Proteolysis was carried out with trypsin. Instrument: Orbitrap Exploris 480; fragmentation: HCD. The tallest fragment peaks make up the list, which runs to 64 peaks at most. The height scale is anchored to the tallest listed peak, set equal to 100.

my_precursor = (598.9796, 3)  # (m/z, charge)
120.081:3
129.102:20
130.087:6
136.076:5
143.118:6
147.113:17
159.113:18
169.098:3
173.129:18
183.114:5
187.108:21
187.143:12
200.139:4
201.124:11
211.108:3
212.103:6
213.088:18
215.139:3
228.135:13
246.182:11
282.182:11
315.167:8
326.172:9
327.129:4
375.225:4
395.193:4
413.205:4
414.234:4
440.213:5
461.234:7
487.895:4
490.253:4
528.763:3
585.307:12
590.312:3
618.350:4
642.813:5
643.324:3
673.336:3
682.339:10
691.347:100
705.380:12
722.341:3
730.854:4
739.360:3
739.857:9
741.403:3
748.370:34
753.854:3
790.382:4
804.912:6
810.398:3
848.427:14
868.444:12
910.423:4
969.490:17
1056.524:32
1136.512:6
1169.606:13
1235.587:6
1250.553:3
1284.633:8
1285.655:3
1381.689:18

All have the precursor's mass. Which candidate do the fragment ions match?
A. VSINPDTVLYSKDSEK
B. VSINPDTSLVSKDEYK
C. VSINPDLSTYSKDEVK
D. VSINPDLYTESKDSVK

C, that is, VSINPDLSTYSKDEVK.

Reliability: 99%
Peak identities:
m/z 129.10: y1-H2O
m/z 130.09: y1-NH3
m/z 136.08: imm(Y)
m/z 147.11: y1
m/z 159.11: a2
m/z 169.10: b2-H2O
m/z 173.13: internal SI-CO
m/z 183.11: internal SI-H2O
m/z 187.11: b2
m/z 200.14: internal IN-CO
m/z 201.12: internal SI
m/z 212.10: internal NP
m/z 213.09: internal PD
m/z 228.14: internal IN
m/z 246.18: y2
m/z 282.18: b3-H2O
m/z 315.17: internal SIN
m/z 326.17: internal PDL
m/z 327.13: internal NPD
m/z 375.23: y3
m/z 413.21: internal PDLS
m/z 414.23: b4
m/z 440.21: internal INPD
m/z 490.25: y4
m/z 528.76: y9(2+)
m/z 585.31: y10(2+)
m/z 618.35: y5
m/z 682.34: y12-H2O(2+)
m/z 691.35: y12(2+)
m/z 705.38: y6
m/z 739.36: y13-H2O(2+)
m/z 739.86: y13-NH3(2+)
m/z 748.37: y13(2+)
m/z 804.91: y14(2+)
m/z 848.43: y15(2+)
m/z 868.44: y7
m/z 969.49: y8
m/z 1056.52: y9
m/z 1169.61: y10
m/z 1284.63: y11
m/z 1381.69: y12